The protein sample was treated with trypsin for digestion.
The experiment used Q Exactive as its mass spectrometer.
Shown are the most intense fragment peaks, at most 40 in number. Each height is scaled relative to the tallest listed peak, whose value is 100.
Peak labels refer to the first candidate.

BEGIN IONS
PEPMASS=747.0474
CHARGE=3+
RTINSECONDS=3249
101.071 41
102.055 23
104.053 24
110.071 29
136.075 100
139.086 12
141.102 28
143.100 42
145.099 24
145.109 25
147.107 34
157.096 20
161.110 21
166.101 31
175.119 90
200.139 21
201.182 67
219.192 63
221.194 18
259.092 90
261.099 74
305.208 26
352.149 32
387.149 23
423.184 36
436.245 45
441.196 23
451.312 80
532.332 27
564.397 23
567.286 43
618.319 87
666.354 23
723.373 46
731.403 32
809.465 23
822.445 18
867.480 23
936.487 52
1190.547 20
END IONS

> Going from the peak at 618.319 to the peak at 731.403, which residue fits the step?
The step is 113.084; leucine or isoleucine (L/I) has residue mass 113.084 and matches it.

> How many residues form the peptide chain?
It contains 18 residues.

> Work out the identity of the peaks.
175.12 (y1), 618.32 (y6), 731.40 (y7), 1190.55 (y11), 436.25 (b1), 567.29 (b2), 666.35 (b3), 723.37 (b4), 822.45 (b5), 936.49 (b6), 101.07 (imm. Q), 102.06 (imm. E), 104.05 (imm. M), 305.21 (cleaved tag)

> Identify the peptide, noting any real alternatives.
[iTRAQ8plex]-MMVGVNISDEQLGSIADR
Est. probability: 99%

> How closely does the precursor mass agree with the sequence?
The theoretical value, m/z 747.0503, yields a relative error of -3.9 ppm.

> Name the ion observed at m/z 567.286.
The signal at m/z 567.286 corresponds to b2, namely the first 2 residues (MM), charge 1+.